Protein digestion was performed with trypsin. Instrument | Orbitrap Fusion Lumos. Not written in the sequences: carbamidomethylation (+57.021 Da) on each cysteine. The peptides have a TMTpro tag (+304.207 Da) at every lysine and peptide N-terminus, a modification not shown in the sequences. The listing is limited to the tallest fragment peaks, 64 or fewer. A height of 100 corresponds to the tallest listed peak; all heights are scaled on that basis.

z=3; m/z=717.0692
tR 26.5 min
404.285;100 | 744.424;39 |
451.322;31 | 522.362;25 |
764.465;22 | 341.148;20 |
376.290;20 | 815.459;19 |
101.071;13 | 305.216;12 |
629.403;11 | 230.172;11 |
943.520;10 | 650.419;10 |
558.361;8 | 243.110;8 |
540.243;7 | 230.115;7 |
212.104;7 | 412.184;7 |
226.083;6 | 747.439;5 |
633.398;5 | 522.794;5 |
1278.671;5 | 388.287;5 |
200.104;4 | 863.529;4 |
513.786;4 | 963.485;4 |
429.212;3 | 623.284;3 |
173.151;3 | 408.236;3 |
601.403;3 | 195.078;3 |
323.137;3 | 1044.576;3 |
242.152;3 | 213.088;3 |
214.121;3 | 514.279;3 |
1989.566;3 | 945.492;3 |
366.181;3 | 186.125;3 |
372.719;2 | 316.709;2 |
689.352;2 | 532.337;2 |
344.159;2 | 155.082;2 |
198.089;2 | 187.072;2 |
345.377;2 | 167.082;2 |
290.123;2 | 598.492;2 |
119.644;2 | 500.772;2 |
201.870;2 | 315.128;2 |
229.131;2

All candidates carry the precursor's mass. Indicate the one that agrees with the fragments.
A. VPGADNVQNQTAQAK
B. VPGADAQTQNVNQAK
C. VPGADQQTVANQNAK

B: VPGADAQTQNVNQAK. Count of matched b and y ions: 7 for A, 12 for B and 7 for C.

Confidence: very high, 99%
Fragment matches: b1 (404.285), b5 (744.424), y1 (451.322), y2 (522.362), y4 (764.465), internal PGAD (341.148), a1 (376.290), b6 (815.459), Imm-Q (101.071), intact tag (305.216), b4 (629.403), b7 (943.520), y3 (650.419), b3 (558.361), internal QN (243.110), internal PGADAQ (540.243), internal QT (230.115), internal QT-H2O (212.104), internal PGADA (412.184), y4-NH3 (747.439), y3-NH3 (633.398), internal AQ (200.104), y5 (863.529), internal AQTQ (429.212), a4 (601.403), b8 (1044.576), internal NV (214.121), internal NV-CO (186.125), internal TQN (344.159), internal PG (155.082), internal AD (187.072)